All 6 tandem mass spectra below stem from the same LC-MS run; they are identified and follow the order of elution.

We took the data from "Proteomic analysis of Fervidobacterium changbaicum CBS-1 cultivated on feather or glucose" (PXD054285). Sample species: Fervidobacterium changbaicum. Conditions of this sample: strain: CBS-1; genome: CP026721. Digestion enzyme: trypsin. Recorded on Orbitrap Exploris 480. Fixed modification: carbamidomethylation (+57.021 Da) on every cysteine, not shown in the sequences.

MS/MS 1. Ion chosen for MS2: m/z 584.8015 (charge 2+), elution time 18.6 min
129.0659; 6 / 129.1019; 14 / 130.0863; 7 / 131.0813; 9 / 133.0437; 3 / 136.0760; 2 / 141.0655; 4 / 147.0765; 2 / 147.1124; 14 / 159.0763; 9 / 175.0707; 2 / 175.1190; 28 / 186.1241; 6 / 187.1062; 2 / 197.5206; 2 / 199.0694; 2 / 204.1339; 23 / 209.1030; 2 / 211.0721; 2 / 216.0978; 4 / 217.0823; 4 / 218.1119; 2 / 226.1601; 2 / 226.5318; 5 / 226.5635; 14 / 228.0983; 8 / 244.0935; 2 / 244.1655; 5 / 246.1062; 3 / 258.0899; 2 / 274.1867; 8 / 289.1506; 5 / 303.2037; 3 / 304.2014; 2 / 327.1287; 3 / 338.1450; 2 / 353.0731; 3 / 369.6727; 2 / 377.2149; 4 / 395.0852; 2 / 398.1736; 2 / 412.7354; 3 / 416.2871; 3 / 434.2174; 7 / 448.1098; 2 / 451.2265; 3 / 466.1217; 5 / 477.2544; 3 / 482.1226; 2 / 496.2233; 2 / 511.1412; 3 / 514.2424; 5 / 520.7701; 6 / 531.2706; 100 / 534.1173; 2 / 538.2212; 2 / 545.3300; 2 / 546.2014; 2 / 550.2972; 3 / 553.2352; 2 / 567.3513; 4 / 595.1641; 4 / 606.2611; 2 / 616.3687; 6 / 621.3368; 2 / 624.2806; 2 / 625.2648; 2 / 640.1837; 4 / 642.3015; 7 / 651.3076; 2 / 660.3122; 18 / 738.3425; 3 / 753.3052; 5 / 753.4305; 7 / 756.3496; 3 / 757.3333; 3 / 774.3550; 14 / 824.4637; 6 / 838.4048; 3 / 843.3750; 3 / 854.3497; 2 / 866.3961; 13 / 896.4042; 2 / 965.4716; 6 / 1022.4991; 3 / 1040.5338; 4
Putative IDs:
1. GASEAHAELVGK (confidence 99%)
Species: Fervidobacterium changbaicum
Peak assignments: b2 (129.0659), y1-H2O (129.1019), y1-NH3 (130.0863), y1 (147.1124), y2-H2O (186.1241), y2-NH3 (187.1062), y2 (204.1339), b3 (216.0978), y3 (303.2037), b4-H2O (327.1287), internal EAH (338.1450), y7 2+ (377.2149), b5-H2O (398.1736), y8 2+ (412.7354), y4 (416.2871), y9 2+ (477.2544), y10 2+ (520.7701), y5 (545.3300), b6 (553.2352), b7-H2O (606.2611), y6 (616.3687), b7 (624.2806), b8 (753.3052), y7 (753.4305), y8 (824.4637), a9 (838.4048), b9 (866.3961), b10 (965.4716), b11 (1022.4991), y10 (1040.5338)

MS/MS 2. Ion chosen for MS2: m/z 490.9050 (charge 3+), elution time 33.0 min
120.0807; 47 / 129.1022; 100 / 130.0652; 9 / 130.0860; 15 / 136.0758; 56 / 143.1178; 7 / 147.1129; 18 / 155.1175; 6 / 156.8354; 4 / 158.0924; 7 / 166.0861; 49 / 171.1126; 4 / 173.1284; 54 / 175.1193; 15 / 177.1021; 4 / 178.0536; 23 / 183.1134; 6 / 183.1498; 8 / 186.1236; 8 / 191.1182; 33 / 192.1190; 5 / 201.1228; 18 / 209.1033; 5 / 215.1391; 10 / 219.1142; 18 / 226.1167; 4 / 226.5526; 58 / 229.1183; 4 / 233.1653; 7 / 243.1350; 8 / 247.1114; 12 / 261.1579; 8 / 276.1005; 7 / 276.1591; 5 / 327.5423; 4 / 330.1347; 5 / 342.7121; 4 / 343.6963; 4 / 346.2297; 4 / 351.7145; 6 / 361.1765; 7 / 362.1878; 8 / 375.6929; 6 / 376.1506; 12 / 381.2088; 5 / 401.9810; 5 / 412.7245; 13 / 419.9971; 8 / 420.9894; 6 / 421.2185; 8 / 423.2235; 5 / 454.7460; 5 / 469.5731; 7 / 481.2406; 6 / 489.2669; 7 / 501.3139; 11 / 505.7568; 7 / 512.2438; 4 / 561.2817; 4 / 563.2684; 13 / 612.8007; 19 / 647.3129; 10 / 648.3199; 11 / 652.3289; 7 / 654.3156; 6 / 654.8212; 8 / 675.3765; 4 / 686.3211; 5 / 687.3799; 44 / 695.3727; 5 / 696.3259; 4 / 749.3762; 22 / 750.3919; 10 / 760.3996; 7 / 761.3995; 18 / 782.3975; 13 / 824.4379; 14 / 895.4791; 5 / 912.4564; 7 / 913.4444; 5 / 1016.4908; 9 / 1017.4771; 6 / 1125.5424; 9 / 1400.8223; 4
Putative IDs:
1. VM(+15.99)VDDAHGEGVLGR (confidence 99%)
Species: Fervidobacterium changbaicum
Peak assignments: y1-NH3 (158.0924), y1 (175.1193), b2-CH4SO (183.1134), a2 (219.1142), b2 (247.1114), y8 2+ (412.7245), precursor-CH4SO 3+ (469.5731), y5 (501.3139), y10 2+ (505.7568), y11 2+ (563.2684), y12 2+ (612.8007), y13 2+ (686.3211), y7 (687.3799), y8 (824.4379), y9 (895.4791), y11 (1125.5424)

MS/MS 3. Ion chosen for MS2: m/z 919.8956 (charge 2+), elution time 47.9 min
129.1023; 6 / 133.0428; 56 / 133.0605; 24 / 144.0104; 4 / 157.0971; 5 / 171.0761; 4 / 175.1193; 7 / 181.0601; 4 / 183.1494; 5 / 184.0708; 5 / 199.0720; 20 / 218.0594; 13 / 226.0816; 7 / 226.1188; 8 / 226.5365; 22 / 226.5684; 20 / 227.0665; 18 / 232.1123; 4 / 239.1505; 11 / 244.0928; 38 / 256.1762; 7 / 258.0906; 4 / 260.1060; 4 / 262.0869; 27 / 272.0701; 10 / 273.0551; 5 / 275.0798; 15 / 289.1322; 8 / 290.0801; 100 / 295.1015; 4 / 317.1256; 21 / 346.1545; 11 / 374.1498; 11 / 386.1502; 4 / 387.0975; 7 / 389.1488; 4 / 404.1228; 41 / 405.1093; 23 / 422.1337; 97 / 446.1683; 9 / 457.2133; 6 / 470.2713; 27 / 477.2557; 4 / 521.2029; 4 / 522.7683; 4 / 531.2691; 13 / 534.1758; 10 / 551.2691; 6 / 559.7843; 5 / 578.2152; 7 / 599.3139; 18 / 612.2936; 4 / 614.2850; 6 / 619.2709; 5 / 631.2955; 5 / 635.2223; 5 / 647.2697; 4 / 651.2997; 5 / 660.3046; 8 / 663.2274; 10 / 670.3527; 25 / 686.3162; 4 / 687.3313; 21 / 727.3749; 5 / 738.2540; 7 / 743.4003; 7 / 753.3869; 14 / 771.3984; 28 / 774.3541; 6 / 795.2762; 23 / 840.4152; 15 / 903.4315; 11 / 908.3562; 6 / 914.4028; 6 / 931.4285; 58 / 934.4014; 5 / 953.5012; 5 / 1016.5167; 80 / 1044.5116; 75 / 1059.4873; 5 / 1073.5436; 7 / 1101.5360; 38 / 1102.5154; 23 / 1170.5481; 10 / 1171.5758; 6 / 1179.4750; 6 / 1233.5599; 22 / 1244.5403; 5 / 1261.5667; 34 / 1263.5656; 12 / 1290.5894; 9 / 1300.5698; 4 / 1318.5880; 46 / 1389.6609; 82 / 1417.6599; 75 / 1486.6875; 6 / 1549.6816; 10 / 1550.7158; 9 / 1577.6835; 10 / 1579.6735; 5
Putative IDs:
1. VRVDEATCIGCGVCEN (confidence 99%)
Species: Fervidobacterium changbaicum
Peak assignments: internal GV-CO (129.1023), C(cam) immonium (133.0428), y1 (133.0605), internal GV (157.0971), internal GC (218.0594), internal VC-CO (232.1123), b2-NH3 (239.1505), y2-H2O (244.0928), b2 (256.1762), internal VC (260.1060), internal TC (262.0869), internal CE-H2O (272.0701), internal GCG (275.0798), internal CE (290.0801), internal CGV (317.1256), internal GCGV (374.1498), internal VCE (389.1488), y3-H2O (404.1228), y3-NH3 (405.1093), y3 (422.1337), internal GVCE (446.1683), b8-H2O 2+ (457.2133), b4 (470.2713), y4 (521.2029), b10 2+ (551.2691), b5 (599.3139), b6 (670.3527), y6 (738.2540), a7 (743.4003), b7-H2O (753.3869), b7 (771.3984), y7 (795.2762), a8 (903.4315), y8 (908.3562), b8-NH3 (914.4028), b8 (931.4285), a9 (1016.5167), b9 (1044.5116), a10 (1073.5436), b10 (1101.5360), b11-NH3 (1244.5403), b11 (1261.5667), a12 (1290.5894), b12-H2O (1300.5698), b12 (1318.5880), a13 (1389.6609), b13 (1417.6599), a14 (1549.6816), b14 (1577.6835)

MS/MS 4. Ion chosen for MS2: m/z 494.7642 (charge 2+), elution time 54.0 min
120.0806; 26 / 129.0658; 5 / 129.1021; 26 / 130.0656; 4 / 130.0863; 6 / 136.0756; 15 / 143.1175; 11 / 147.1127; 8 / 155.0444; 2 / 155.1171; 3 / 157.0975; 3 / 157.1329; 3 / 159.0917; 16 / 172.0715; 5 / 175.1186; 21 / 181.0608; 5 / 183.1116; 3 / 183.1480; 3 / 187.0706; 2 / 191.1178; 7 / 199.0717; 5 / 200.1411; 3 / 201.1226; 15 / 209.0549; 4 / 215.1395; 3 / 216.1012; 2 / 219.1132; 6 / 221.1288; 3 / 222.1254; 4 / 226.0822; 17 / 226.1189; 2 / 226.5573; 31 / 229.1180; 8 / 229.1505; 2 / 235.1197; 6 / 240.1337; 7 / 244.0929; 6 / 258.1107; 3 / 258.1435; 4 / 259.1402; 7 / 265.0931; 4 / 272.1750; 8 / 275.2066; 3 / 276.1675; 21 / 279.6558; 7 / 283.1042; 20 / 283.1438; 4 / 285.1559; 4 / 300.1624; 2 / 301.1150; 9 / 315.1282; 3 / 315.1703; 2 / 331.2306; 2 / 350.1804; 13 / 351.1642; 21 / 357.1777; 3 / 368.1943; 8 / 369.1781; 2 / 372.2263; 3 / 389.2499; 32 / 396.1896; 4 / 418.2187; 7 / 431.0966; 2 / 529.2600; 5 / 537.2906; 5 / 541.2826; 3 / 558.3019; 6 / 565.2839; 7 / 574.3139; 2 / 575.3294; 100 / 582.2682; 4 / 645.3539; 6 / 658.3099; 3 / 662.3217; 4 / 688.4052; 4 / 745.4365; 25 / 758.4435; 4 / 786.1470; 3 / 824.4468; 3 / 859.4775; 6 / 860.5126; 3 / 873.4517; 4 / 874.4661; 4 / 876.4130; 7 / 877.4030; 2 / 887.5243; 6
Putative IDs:
1. ENGIWITR (confidence 99%)
Species: Fervidobacterium changbaicum
Peak assignments: W immonium (159.0917), internal NG (172.0715), y1 (175.1186), internal IT (215.1395), a2 (216.1012), b2-H2O (226.0822), b2 (244.0929), y2-NH3 (259.1402), y2 (276.1675), y4-NH3 2+ (279.6558), b3-H2O (283.1042), internal NGI (285.1559), b3 (301.1150), y3-NH3 (372.2263), y3 (389.2499), b4-H2O (396.1896), y4-NH3 (558.3019), y4 (575.3294), b5-H2O (582.2682), y6 (745.4365), y7 (859.4775)

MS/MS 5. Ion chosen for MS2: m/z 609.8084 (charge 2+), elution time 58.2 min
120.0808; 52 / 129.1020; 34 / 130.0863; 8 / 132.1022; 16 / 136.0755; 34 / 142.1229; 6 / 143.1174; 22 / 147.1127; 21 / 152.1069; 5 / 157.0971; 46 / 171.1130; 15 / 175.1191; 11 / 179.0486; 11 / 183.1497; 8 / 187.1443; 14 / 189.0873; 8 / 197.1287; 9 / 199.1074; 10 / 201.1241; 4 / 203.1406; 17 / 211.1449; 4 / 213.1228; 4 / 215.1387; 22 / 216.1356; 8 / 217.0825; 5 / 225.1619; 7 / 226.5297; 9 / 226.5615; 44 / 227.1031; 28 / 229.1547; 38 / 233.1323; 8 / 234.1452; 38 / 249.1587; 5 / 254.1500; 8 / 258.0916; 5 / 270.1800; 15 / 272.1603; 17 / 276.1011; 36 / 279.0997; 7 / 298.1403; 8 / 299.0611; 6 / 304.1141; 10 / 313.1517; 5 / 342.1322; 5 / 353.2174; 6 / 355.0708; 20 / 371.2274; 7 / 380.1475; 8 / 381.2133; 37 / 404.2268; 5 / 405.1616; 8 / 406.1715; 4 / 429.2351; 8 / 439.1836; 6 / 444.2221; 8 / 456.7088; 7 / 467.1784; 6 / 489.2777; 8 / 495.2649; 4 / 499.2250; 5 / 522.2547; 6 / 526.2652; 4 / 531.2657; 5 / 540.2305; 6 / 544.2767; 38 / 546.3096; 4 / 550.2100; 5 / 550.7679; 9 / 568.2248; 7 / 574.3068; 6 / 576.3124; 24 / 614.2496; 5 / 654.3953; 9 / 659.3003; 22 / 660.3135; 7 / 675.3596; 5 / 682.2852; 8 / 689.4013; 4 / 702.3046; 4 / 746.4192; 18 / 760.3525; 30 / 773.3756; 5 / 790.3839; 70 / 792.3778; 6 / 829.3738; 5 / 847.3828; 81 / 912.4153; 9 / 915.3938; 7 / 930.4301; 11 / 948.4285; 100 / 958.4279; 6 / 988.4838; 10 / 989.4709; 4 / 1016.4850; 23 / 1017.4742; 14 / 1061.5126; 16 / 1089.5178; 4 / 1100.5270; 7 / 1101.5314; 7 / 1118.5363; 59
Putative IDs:
1. VGLTSTDYFSK via the M+1 peak (confidence 99%)
Species: Fervidobacterium changbaicum
Peak assignments: F immonium (120.0808), a2 (129.1020), y1-NH3 (130.0863), Y immonium (136.0755), internal GL-CO (143.1174), y1 (147.1127), b2 (157.0971), internal GL (171.1130), internal LT-CO (187.1443), internal TS (189.0873), internal LT-H2O (197.1287), internal LT (215.1387), y2-H2O (216.1356), internal TD (217.0825), y2 (234.1452), internal GLT-H2O (254.1500), b3 (270.1800), internal GLT (272.1603), internal DY (279.0997), internal STD (304.1141), b4-H2O (353.2174), b4 (371.2274), internal TDY (380.1475), y3 (381.2133), internal TSTD (405.1616), internal STDY (467.1784), y9-H2O 2+ (522.2547), y4-H2O (526.2652), y9 2+ (531.2657), y4 (544.2767), y10-H2O 2+ (550.7679), y5 (659.3003), y6 (760.3525), y7-H2O (829.3738), y7 (847.3828), y8-H2O (930.4301), y8 (948.4285), y9 (1061.5126), y10-H2O (1100.5270), y10-H2O isotope (1101.5314), y10 (1118.5363)

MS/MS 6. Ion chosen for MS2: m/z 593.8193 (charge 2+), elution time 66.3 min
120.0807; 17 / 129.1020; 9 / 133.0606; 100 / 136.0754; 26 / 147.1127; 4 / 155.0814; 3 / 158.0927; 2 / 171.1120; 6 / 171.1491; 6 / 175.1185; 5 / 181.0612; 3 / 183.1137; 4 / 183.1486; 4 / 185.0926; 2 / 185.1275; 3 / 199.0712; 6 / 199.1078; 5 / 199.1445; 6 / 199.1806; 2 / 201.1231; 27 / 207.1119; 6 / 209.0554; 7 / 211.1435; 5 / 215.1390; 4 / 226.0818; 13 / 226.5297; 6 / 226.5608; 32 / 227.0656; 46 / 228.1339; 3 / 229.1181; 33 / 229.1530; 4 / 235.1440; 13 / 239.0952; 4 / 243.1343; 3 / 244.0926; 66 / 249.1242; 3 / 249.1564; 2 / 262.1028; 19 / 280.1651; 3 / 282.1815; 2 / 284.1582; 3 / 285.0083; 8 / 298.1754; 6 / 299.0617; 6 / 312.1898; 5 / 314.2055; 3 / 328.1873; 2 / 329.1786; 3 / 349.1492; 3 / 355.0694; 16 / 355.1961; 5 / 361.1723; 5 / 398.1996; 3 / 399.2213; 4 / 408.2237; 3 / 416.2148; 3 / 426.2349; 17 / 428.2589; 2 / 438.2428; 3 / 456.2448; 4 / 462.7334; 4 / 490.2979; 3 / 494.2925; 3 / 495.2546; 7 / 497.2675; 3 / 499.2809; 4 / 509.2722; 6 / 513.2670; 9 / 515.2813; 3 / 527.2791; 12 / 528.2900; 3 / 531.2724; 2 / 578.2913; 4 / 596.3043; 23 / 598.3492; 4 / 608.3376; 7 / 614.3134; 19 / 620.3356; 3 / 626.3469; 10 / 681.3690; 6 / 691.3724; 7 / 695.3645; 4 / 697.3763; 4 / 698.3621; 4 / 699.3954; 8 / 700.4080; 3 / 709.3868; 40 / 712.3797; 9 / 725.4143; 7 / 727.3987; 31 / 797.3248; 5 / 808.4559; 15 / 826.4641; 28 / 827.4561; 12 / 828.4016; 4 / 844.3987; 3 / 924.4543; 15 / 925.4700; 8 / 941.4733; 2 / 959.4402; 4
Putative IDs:
1. TPLSGASIVVEN (confidence 99%)
Species: Fervidobacterium changbaicum
Peak assignments: y1 (133.0606), a2 (171.1120), internal VV-CO (171.1491), internal LS-H2O (183.1137), internal PL-CO (183.1486), b2 (199.1078), internal VV (199.1445), internal LS (201.1231), internal PL (211.1435), internal VE (229.1181), y2-H2O (244.0926), y2 (262.1028), internal PLS-H2O (280.1651), internal PLS (298.1754), b3 (312.1898), internal VVE (328.1873), internal LSGA (329.1786), internal PLSG (355.1961), y3 (361.1723), b4 (399.2213), internal PLSGA (426.2349), b5 (456.2448), b6-H2O (509.2722), internal PLSGAS (513.2670), b6 (527.2791), b7-H2O (596.3043), b7 (614.3134), b8-H2O (709.3868), b8 (727.3987), b9-H2O (808.4559), b9 (826.4641)